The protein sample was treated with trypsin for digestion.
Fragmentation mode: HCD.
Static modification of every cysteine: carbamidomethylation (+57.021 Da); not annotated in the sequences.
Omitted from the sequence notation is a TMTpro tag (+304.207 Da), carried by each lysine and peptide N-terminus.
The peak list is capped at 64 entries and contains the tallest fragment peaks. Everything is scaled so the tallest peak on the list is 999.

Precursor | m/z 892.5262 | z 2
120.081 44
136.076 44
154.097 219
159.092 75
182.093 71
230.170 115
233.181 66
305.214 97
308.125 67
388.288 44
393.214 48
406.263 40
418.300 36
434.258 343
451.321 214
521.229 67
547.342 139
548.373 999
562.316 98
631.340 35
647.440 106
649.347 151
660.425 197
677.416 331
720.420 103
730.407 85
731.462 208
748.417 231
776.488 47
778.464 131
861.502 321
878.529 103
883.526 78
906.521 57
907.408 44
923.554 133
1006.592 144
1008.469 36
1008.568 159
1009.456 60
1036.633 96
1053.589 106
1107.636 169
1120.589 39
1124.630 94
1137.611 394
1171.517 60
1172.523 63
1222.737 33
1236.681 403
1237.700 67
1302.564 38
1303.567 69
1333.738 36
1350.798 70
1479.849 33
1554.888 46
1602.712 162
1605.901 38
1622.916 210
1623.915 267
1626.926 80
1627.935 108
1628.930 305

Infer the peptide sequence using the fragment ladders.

A neutral mass of 1783.038 Da follows from the precursor at m/z 892.5262 with charge 2+.

y ladder (C-terminus first), start = water + proton (19.018):
y1 451.321: +432.303 = K(+304.21)
y2 548.373: +97.052 = P
y3 647.440: +99.067 = V
y4 776.488: +129.048 = E
y5 923.554: +147.066 = F
y6 1036.633: +113.079 = L/I
y8 1222.737: +186.104 = a gap that could be S + V
y9 1350.798: +128.061 = Q
End of the y ladder to MH+: 433.25 = E with the terminal +304.21

Reading from the N-terminal end, the b series starts at a proton (1.007):
b1 434.258: +433.251 = E with the terminal +304.21
b2 562.316: +128.058 = Q
b3 649.347: +87.031 = S
b4 748.417: +99.070 = V
b5 861.502: +113.085 = L/I
b6 1008.568: +147.066 = F
b7 1137.611: +129.043 = E
b8 1236.681: +99.070 = V
b9 1333.738: +97.057 = P
Mass difference, last b ion to MH+ minus H2O: 432.30 = K(+304.21)

With a calculated mass of 1783.038 Da, EQSVLFEVPK is the matched peptide. Note that the steps do not separate L from I.

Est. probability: 99%
Fragment annotation: 120.081 (imm. F), 305.214 (tag ion), 406.263 (a1), 434.258 (b1), 451.321 (y1), 548.373 (y2), 562.316 (b2), 631.340 (b3-H2O), 647.440 (y3), 649.347 (b3), 720.420 (a4), 730.407 (b4-H2O), 748.417 (b4), 776.488 (y4), 861.502 (b5), 883.526 (precursor-H2O++), 906.521 (y5-NH3), 923.554 (y5), 1008.568 (b6), 1036.633 (y6), 1120.589 (b7-NH3), 1137.611 (b7), 1222.737 (y8), 1236.681 (b8), 1333.738 (b9), 1350.798 (y9)